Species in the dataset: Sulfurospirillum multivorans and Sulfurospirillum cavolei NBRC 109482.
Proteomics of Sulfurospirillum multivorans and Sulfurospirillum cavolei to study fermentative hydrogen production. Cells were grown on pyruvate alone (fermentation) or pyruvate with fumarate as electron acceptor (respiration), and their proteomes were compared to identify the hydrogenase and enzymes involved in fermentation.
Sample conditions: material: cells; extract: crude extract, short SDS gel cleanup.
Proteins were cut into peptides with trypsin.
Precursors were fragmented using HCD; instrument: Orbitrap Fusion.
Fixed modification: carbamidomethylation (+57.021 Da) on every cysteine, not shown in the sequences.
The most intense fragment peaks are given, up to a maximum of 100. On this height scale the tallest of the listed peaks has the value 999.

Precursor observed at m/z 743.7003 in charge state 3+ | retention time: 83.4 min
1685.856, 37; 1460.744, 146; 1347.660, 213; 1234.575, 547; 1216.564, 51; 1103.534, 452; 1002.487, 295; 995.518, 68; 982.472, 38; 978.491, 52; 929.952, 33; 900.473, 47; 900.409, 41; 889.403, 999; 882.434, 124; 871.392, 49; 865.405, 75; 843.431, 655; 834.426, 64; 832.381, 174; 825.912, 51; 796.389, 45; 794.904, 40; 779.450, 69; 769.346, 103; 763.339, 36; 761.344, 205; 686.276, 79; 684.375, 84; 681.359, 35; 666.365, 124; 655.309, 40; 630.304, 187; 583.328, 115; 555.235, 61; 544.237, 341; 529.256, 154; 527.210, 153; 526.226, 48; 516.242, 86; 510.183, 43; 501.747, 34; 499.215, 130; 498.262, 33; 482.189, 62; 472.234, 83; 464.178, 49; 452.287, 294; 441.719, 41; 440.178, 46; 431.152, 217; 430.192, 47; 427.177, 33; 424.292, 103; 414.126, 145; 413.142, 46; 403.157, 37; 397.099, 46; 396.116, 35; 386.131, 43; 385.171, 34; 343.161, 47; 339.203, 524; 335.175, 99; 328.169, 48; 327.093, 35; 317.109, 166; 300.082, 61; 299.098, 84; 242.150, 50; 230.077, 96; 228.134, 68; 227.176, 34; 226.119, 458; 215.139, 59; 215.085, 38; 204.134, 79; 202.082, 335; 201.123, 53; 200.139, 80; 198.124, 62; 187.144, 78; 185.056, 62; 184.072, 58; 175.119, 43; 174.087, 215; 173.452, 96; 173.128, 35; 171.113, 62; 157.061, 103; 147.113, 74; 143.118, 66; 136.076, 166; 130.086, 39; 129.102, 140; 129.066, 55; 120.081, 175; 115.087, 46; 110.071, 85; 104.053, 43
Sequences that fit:
* NSDNLPQLIMTIGAMTGHMGK | 99%
Modified residues: none; Molecular formula: C93H157N27O30S3; Precursor error: +1.7 ppm; Protein: Molybdopterin oxidoreductase, chain A (SMUL_0274, A0AA86AIZ4); Precursor neutral mass: 2228.079 Da
Peak assignments:
* 889.40 = y9
* 843.43 = y16^2
* 1234.58 = y12
* 339.20 = int. LPQ
* 226.12 = int. PQ
* 1103.53 = y11
* 544.24 = b5
* 202.08 = b2
* 1002.49 = y10
* 452.29 = int. LPQL
* 431.15 = b4
* 174.09 = a2
* 1347.66 = y13
* 761.34 = y7
* 630.30 = y6
* 832.38 = y8
* 317.11 = b3
* 529.26 = y5
* 527.21 = b5-NH3
* 1460.74 = y14
* 414.13 = b4-NH3
* 129.10 = y1-H2O
* 882.43 = b8
* 583.33 = int. PQLIM
* 769.35 = b7
* 335.18 = y3
* 230.08 = int. DN
* 516.24 = a5
* 110.07 = imm(H)
* 299.10 = b3-H2O
* 684.38 = int. PQLIMT
* 472.23 = y4
* 200.14 = int. NL-CO
* 204.13 = y2
* 187.14 = int. TI-CO
* 865.41 = b8-NH3
* 147.11 = y1
* 228.13 = int. NL
* 995.52 = b9
* 143.12 = int. IG-CO
* 834.43 = y16-H2O^2
* 198.12 = int. PQ-CO
* 185.06 = b2-NH3
* 171.11 = int. IG
* 300.08 = b3-NH3
* 215.14 = int. TI
* 184.07 = b2-H2O
* 129.07 = int. GA
* 978.49 = b9-NH3
* 1216.56 = y12-H2O
* 242.15 = int. QL
* 871.39 = y9-H2O
* 526.23 = b5-H2O
* 343.16 = int. DNL
* 430.19 = int. SDNL
* 413.14 = b4-H2O
* 104.05 = imm(M)
* 794.90 = y15^2
* 130.09 = y1-NH3
* 403.16 = a4
* 1685.86 = y16
* 227.18 = int. LI
* 501.75 = y10^2
* 427.18 = int. MTGH